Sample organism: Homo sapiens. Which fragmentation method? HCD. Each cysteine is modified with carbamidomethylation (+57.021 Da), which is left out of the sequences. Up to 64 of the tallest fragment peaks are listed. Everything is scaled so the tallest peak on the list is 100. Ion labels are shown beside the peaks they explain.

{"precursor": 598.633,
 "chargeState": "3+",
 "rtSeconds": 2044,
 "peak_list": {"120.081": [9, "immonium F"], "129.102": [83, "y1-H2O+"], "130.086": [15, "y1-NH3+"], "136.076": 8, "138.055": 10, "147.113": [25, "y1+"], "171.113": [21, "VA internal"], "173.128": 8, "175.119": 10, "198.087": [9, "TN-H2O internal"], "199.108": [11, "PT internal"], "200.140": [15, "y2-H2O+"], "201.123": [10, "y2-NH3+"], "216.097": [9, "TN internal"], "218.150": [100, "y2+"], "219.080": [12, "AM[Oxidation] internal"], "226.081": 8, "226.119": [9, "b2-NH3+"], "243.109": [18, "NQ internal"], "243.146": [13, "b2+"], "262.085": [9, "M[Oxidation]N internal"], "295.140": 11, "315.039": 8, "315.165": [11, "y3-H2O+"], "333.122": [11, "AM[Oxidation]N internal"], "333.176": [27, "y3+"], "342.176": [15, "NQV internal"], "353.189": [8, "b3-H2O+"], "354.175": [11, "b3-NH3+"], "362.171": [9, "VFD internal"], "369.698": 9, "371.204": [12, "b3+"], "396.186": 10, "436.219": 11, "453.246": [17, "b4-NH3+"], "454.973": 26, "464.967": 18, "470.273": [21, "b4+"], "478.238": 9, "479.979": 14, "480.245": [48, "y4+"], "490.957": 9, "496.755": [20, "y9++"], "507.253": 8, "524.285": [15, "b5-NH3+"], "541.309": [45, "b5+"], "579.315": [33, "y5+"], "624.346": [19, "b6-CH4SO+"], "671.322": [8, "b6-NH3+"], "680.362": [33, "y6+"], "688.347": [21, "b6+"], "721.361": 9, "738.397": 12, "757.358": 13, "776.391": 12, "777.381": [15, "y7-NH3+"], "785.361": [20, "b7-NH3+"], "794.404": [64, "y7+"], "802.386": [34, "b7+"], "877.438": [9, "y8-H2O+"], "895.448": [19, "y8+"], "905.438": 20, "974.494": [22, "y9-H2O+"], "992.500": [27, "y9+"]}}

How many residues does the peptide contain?
Peptide length = 16 residues.

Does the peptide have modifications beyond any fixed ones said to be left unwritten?
Yes. Modification(s): oxidation on M6.

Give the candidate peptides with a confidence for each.
  KNQVAM[Oxidation]NPTNTVFDAK: 99%

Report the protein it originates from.
Heat shock cognate 71 kDa protein (HSPA8, P11142), residues 56 to 71.

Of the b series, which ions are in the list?
b2, b3, b4, b5, b6 and b7.

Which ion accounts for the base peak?
m/z: 218.150 | Ion: y2+ | Description: the last 2 residues (AK), charge 1+

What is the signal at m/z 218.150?
Peak at m/z 218.150, assigned y2+: the last 2 residues (AK), charge 1+.